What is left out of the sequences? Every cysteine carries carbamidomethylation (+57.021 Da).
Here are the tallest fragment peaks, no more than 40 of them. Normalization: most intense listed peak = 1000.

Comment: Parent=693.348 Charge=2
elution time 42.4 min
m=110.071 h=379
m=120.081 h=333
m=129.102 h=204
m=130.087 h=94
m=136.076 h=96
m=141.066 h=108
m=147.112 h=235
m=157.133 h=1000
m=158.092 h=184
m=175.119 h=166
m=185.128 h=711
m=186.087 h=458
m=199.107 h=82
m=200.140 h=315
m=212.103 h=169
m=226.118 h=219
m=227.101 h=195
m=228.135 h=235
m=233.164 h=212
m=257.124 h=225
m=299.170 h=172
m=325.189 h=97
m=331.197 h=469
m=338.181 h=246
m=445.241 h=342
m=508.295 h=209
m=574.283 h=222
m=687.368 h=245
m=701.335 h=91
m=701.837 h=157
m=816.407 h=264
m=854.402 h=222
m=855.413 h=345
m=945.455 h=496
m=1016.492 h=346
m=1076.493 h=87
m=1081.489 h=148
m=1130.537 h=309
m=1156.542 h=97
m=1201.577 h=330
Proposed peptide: ALANAEELENPSK
Reliability: very strong
PTMs: none; Monoisotopic mass: 1384.6834 Da; Bond coverage: 10 of 12; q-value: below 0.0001
Peak identities:
157.133  a(2)
185.128  b(2)
945.455  y(8)
331.197  y(3)
186.087  internal AN
1016.492  y(9)
445.241  y(4)
1201.577  y(11)
1130.537  y(10)
816.407  y(7)
687.368  y(6)
147.112  y(1)
257.124  internal ANA
574.283  y(5)
129.102  y(1)-H2O
158.092  internal AN-CO
299.170  internal LAN
212.103  internal NP
130.087  y(1)-NH3

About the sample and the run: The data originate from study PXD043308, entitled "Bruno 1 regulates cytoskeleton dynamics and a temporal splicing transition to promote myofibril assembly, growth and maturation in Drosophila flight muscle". Organism: Drosophila melanogaster. Conditions of this sample: material: flight muscle. The protease used was trypsin. Which instrument and fragmentation? Q Exactive HF and HCD.